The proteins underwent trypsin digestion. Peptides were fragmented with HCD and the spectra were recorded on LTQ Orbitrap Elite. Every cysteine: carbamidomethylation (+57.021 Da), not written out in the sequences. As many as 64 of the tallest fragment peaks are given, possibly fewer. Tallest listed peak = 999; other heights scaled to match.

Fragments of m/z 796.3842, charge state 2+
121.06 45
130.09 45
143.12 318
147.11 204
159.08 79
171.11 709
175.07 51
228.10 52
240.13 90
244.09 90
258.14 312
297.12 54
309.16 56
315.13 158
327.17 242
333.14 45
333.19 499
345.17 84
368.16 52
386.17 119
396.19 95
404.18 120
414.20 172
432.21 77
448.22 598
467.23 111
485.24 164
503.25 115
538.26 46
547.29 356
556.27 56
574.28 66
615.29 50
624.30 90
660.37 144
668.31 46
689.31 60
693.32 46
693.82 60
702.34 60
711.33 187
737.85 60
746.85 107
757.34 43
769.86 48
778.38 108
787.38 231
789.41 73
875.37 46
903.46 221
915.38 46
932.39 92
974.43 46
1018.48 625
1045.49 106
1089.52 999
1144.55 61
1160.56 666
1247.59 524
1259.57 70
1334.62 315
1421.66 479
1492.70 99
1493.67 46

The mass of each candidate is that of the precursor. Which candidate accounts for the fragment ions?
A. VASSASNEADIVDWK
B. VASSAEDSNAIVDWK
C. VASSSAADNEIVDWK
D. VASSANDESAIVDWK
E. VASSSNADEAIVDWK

The answer is C. Tally of matched b and y ions: 21 for A, 19 for B, 28 for C, 19 for D and 21 for E.

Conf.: confident, 99%
Peak labels:
- 1089.52: y9
- 171.11: b2
- 1160.56: y10
- 1018.48: y8
- 448.22: y3
- 1247.59: y11
- 333.19: y2
- 1421.66: y13
- 547.29: y4
- 143.12: a2
- 1334.62: y12
- 258.14: b3
- 327.17: b4-H2O
- 787.38: p-H2O^2+
- 903.46: y7
- 147.11: y1
- 711.33: y13^2+
- 414.20: b5-H2O
- 485.24: b6-H2O
- 660.37: y5
- 503.25: b6
- 746.85: y14^2+
- 1045.49: b11
- 1492.70: y14
- 932.39: b10
- 244.09: int(NE)
- 240.13: b3-H2O
- 624.30: y11^2+
- 345.17: b4
- 159.08: int(AS)
- 432.21: b5
- 789.41: y6
- 1259.57: b13
- 574.28: b7
- 1144.55: b12
- 689.31: b8
- 737.85: y14-H2O^2+
- 556.27: b7-H2O
- 175.07: int(SS)
- 615.29: y11-H2O^2+
- 333.14: int(ASSS)
- 130.09: y1-NH3